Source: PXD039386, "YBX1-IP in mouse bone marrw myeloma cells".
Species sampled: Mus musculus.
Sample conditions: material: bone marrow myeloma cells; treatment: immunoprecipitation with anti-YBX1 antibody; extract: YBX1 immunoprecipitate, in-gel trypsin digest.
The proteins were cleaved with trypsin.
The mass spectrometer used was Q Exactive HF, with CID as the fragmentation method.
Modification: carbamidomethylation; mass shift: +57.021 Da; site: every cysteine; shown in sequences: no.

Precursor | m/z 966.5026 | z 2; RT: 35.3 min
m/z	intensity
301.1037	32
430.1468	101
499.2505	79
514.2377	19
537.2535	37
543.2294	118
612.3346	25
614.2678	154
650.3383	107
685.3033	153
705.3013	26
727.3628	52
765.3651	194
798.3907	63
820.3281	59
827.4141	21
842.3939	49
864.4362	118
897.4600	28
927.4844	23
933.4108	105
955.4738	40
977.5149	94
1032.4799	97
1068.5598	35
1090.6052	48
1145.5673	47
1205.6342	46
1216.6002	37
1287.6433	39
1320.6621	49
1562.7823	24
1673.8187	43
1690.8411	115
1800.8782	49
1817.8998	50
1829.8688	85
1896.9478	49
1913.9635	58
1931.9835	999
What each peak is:
b4 499.2505
y4 537.2535
b5 612.3346
y5 650.3383
b6 727.3628
y6 765.3651
b7 842.3939
y7 864.4362
a8 927.4844
b8 955.4738
y8 977.5149
b9 1068.5598
y9 1090.6052
y10 1205.6342
y11 1320.6621
y13 1562.7823
y14-NH3 1673.8187
y14 1690.8411
y15-H2O 1800.8782
parent 1931.9835
Candidate peptides:
1) LQQELDDLLVDLD(-h2o)HQR, 0.85
2) none of these, 0.15
Modifications: dehydration on D13 | Error: +8.2 ppm | Bond coverage: 11 of 15 | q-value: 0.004 | Protein: Myosin-9 (Myh9, Q8VDD5) | Protein positions: 1418-1433 | Species: Mus musculus